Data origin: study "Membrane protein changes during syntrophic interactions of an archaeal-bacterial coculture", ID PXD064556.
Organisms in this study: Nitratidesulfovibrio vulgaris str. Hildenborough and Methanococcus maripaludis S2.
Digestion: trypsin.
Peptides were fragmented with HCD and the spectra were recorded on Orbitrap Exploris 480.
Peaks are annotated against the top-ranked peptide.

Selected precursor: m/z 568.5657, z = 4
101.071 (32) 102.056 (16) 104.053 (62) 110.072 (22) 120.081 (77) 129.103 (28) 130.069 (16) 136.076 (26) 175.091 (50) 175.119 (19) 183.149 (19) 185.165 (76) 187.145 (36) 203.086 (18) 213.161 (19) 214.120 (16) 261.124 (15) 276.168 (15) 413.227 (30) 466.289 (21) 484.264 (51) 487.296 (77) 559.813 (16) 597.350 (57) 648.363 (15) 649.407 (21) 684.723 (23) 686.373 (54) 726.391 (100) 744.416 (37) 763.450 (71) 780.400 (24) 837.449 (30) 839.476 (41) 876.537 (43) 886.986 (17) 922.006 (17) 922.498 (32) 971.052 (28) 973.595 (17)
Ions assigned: 175.119 [y1], 276.168 [y2], 413.227 [y3], 484.264 [y4], 597.350 [y5], 726.391 [y6], 839.476 [y7], 971.052 [y17²⁺], 203.086 [b2], 175.091 [a2], 101.071 [Imm-Q], 102.056 [Imm-E], 104.053 [Imm-M], 110.072 [Imm-H], 120.081 [Imm-F]
Possible identities:
1. MAQSILRPTVTSFIELAHTR | 90%
Mods: none
Chemical formula: C100H167N29O29S
Calculated mass: 2270.2205 Da
Matched intensity: 45%
Cleavages seen: 9 of 19
Protein: Potassium uptake protein, TrkA family (DVU_1606, Q72BM9)
Location: 253-272
Species: Nitratidesulfovibrio vulgaris
Observed mass: 2270.234 Da
Residues whose order the peaks leave open: M1-A2, S4-F13